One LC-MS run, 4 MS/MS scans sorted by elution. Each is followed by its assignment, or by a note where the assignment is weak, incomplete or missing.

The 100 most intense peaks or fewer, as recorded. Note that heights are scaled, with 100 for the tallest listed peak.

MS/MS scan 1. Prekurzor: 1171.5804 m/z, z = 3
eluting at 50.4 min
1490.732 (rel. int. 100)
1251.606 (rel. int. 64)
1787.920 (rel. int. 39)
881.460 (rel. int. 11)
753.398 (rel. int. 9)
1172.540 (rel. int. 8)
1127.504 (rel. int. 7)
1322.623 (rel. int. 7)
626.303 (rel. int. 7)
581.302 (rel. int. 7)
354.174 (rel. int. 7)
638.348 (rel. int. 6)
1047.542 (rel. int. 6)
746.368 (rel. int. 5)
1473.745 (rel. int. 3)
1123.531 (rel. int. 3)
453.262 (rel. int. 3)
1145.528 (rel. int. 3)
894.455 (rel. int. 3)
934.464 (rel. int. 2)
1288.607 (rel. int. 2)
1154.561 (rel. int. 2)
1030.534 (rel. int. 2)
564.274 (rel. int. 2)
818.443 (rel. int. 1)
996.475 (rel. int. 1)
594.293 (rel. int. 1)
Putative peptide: QTPT[Phospho]PPTTQLPQQVQPSLPAAPSADQPQQQPR, probability 40%; or QT[Phospho]PTPPTTQLPQQVQPSLPAAPSADQPQQQPR, probability 30%; or QTPTPPTT[Phospho]QLPQQVQPSLPAAPSADQPQQQPR, probability 5%; or QTPTPPT[Phospho]TQLPQQVQPSLPAAPSADQPQQQPR, probability 5%
Interpreted peaks for the first candidate:
- 1490.732: y14
- 1251.606: y11
- 1787.920: y17
- 881.460: y7
- 753.398: y6
- 1127.504: b10-H2O
- 1322.623: y12
- 626.303: y11^2+
- 581.302: internal-PQQVQ
- 354.174: internal-PQQ
- 638.348: internal-PPTTQL
- 1047.542: b10-H3PO4
- 1145.528: b10
- 894.455: y17^2+
- 934.464: b9-H3PO4
- 1154.561: y10
- 996.475: y8

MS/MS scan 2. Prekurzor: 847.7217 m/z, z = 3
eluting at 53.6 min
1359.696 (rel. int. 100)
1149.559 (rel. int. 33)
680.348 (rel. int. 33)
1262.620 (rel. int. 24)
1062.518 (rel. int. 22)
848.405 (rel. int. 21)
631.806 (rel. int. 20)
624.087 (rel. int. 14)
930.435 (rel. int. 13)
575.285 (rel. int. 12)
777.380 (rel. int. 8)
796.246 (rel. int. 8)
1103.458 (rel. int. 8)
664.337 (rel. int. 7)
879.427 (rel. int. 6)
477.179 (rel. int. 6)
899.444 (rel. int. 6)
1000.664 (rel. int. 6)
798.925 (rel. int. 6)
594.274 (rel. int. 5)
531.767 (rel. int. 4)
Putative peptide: APSEEDS[Phospho]LSSVPISPYKDEPWK, probability 15%; or APSEEDSLS[Phospho]SVPISPYKDEPWK, probability 15%; or APS[Phospho]EEDSLSSVPISPYKDEPWK, probability 15%; or APSEEDSLSS[Phospho]VPISPYKDEPWK, probability 10%
Interpreted peaks for the first candidate:
- 1359.696: y11
- 1149.559: y9
- 680.348: y11^2+
- 1262.620: y10
- 1062.518: y8
- 575.285: y9^2+
- 796.246: b7
- 531.767: y8^2+

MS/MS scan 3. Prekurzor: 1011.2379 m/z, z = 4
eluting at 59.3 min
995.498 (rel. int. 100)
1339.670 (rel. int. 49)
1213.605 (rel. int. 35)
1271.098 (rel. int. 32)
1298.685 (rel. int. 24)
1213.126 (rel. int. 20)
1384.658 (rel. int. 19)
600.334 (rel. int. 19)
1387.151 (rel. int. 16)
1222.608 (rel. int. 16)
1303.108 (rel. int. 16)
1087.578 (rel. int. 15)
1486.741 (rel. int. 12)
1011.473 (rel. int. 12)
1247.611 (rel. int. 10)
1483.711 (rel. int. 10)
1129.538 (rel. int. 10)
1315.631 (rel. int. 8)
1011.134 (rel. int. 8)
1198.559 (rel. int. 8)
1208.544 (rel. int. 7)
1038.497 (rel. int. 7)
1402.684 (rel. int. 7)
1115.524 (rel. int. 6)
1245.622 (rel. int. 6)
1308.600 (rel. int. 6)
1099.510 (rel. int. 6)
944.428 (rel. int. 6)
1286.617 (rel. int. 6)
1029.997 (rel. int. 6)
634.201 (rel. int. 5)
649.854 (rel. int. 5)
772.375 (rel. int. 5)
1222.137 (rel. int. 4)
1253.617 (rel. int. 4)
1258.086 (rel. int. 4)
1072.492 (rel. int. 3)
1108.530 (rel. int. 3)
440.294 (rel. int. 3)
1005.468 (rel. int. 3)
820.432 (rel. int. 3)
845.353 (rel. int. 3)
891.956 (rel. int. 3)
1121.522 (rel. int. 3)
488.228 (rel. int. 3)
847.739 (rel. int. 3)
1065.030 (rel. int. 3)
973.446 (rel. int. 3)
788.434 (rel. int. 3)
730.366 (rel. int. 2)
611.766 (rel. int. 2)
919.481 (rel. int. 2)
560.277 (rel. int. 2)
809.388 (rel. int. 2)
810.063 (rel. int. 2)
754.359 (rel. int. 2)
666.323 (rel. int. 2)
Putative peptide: SVVSDLEADDVKGSVPLSSS[Phospho]PPATHFPDETEITNPVPK, probability 70%; or SVVSDLEADDVKGSVPLS[Phospho]SSPPATHFPDETEITNPVPK, probability 10%; or SVVSDLEADDVKGSVPLSS[Phospho]SPPATHFPDETEITNPVPK, probability 5%
Interpreted peaks for the first candidate:
- 995.498: y18^2+
- 1339.670: y12
- 1271.098: y23^2+
- 1384.658: b14-H2O
- 1486.741: y13
- 1483.711: b15-H2O
- 1315.631: b13
- 1402.684: b14
- 1115.524: b22-NH3^2+
- 1029.997: y19-H3PO4^2+
- 440.294: y4
- 488.228: b5
- 847.739: y23^3+
- 730.366: b7

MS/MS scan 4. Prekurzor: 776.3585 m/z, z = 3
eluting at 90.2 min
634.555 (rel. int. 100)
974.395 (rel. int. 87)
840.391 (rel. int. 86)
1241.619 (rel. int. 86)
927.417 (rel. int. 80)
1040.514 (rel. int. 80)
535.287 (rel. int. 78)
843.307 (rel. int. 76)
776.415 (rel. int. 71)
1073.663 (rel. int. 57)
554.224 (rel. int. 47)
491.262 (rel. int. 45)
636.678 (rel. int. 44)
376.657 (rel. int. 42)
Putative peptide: [Acetyl]-VSHGSS[Phospho]PSLLEALSSDFLAC[Carbamidomethyl]K, probability 65%; or [Acetyl]-VSHGS[Phospho]SPSLLEALSSDFLAC[Carbamidomethyl]K, probability 15%; or [Acetyl]-VS[Phospho]HGSSPSLLEALSSDFLAC[Carbamidomethyl]K, probability 5%
Interpreted peaks for the first candidate:
- 974.395: b9
- 840.391: y7
- 927.417: y8
- 1040.514: y9
- 843.307: b8-H2O
- 491.262: y4

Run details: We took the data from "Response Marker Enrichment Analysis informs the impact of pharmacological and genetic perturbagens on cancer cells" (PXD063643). The sample is from Homo sapiens. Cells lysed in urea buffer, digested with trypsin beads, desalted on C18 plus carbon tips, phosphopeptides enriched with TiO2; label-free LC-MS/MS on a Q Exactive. Recorded for this sample: strain: HL-60; material: acute myeloid leukaemia cell line cells; health: acute myeloid leukaemia; treatment: cytarabine; dose: 2 µM; time: 2 h; extract: phosphopeptide enrichment (TiO2). Peptides were produced with trypsin as the protease. Spectrometer: Q Exactive.